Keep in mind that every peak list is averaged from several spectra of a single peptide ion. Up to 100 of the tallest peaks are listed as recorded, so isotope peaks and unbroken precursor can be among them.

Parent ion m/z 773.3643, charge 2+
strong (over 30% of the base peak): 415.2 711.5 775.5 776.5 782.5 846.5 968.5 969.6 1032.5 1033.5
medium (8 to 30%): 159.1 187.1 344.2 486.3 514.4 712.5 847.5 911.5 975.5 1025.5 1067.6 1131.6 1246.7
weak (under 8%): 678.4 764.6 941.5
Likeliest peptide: ADLDVGEAPGM(ox)TTPR
Estimated confidence: almost certain
Modified residues: oxidation on M11; Molecular formula: C63H104N18O25S; Theoretical neutral mass: 1544.7141 Da; Share of listed intensity explained: 60%; Stretches of unproven order: A1-D2, G10-R15
Fragment annotation: 159.1 -> a(2), 187.1 -> b(2), 415.2 -> b(4), 486.3 -> a(5), 514.4 -> b(5), 678.4 -> y(6), 764.6 -> p-18(2+), 775.5 -> y(7), 776.5 -> y(7) 13C, 846.5 -> y(8), 847.5 -> y(8) 13C, 975.5 -> y(9), 1032.5 -> y(10), 1033.5 -> y(10) 13C, 1131.6 -> y(11), 1246.7 -> y(12)

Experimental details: The sample comes from Zea mays. Peptide fragmentation: HCD. The fragment scans are low resolution (about ±0.5 m/z).